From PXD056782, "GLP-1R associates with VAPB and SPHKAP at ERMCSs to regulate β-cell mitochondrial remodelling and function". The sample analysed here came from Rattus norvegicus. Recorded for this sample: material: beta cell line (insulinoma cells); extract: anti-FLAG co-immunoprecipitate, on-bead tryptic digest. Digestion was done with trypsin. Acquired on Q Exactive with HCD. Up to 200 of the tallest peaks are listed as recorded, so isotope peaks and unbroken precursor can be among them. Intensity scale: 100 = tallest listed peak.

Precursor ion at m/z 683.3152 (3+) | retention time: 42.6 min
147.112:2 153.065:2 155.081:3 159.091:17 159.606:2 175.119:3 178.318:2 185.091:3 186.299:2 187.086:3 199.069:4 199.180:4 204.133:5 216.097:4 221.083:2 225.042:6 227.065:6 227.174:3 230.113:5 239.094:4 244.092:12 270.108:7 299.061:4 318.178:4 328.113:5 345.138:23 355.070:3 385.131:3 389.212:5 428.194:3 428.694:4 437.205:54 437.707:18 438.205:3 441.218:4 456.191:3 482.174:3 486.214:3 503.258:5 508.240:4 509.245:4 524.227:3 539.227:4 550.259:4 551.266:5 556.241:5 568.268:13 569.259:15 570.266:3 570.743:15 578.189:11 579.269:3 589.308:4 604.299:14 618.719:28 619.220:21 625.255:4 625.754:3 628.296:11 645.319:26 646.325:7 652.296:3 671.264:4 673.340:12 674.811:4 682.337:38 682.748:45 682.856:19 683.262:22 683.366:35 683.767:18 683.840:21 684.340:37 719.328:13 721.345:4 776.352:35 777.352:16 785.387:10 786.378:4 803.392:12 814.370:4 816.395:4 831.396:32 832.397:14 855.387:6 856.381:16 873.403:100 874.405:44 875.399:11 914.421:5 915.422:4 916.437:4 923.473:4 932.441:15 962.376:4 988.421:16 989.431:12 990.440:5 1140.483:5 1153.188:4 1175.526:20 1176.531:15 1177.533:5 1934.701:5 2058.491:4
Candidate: KTEQSAWTQDPGDTNANGK [99%]
Mods: none; Monoisotopic mass: 2046.9243 Da; Mass error: -0.2 ppm; Matched intensity: 53%; Cleavages seen: 13 of 18; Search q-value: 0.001; Protein match: Protein LYRIC (Mtdh, Q9Z1W6); Position in protein: 315-333; Organism: Rattus norvegicus; Observed mass: 2046.924 Da
Peak annotations:
m/z 147.11: y1
m/z 204.13: y2
m/z 318.18: y3
m/z 389.21: y4
m/z 503.26: y5
m/z 604.30: y6
m/z 719.33: y7
m/z 776.35: y8
m/z 873.40: y9
m/z 437.21: y9++
m/z 988.42: y10
m/z 645.32: b6
m/z 831.40: b7
m/z 932.44: b8
m/z 1175.53: b10
m/z 855.39: y9-H2O
m/z 856.38: y9-NH3
m/z 428.19: y9-H2O++
m/z 428.69: y9-NH3++
m/z 628.30: b6-NH3
m/z 814.37: b7-NH3
m/z 914.42: b8-H2O
m/z 579.27: b10-H2O++
m/z 155.08: internal-PG
m/z 216.10: internal-QS
m/z 230.11: internal-TQ
m/z 244.09: internal-QD
m/z 270.11: internal-DPG
m/z 345.14: internal-EQS
m/z 385.13: internal-DPGD
m/z 159.09: immonium W
m/z 437.71: y9++ isotope
m/z 438.21: y9++ 2nd isotope
m/z 646.33: b6 isotope
m/z 777.35: y8 isotope
m/z 832.40: b7 isotope
m/z 874.41: y9 isotope
m/z 915.42: b8-H2O isotope
m/z 989.43: y10 isotope
m/z 990.44: y10 2nd isotope
m/z 1176.53: b10 isotope
m/z 1177.53: b10 2nd isotope